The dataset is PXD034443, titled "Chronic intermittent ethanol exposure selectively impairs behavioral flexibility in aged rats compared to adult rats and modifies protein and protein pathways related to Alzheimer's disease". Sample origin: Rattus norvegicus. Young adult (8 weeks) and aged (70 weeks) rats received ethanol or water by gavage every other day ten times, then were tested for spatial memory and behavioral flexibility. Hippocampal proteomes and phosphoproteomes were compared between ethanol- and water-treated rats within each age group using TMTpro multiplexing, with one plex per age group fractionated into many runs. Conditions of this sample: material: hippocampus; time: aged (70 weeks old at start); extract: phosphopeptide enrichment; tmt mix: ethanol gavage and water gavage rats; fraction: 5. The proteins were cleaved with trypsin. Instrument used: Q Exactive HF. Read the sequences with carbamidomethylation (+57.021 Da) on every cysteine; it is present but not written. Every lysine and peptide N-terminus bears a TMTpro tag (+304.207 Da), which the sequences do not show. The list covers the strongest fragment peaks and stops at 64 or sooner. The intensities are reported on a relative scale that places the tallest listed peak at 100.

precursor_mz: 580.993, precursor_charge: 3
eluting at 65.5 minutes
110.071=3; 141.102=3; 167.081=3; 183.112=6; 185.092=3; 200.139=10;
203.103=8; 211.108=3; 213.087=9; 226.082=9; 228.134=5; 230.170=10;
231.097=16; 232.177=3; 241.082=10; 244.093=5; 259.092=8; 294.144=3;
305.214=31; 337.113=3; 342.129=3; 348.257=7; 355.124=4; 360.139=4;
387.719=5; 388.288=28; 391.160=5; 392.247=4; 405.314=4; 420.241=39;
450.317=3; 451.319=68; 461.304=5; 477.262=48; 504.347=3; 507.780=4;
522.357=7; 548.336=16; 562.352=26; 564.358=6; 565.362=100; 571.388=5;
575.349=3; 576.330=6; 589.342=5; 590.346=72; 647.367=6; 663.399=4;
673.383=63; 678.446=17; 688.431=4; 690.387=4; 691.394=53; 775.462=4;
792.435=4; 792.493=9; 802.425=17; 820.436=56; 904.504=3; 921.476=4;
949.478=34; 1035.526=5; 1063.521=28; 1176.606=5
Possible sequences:
#1 N[Deamidated]GITEENLNK (0.99)
Elemental formula: C62[13C]14H127N15[15N]4O26
Calculated monoisotopic mass: 1739.9551 Da
Intensity explained: 83%
Cleavages seen: 9 of 9
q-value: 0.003
Annotated peaks:
mz,ion
451.319,y1
565.362,y2
678.446,y3
792.493,y4
420.241,b1
477.262,b2
590.346,b3
691.394,b4
820.436,b5
949.478,b6
1063.521,b7
1176.606,b8
548.336,y2-NH3
775.462,y4-NH3
904.504,y5-NH3
673.383,b4-H2O
802.425,b5-H2O
392.247,a1
562.352,a3
663.399,a4
1035.526,a7
200.139,int NL-CO
203.103,int TE-CO
213.087,int TE-H2O
226.082,int EN-H2O
228.134,int NL
231.097,int TE
241.082,int EE-H2O
244.093,int EN
259.092,int EE
342.129,int TEE-H2O
360.139,int TEE
305.214,whole tag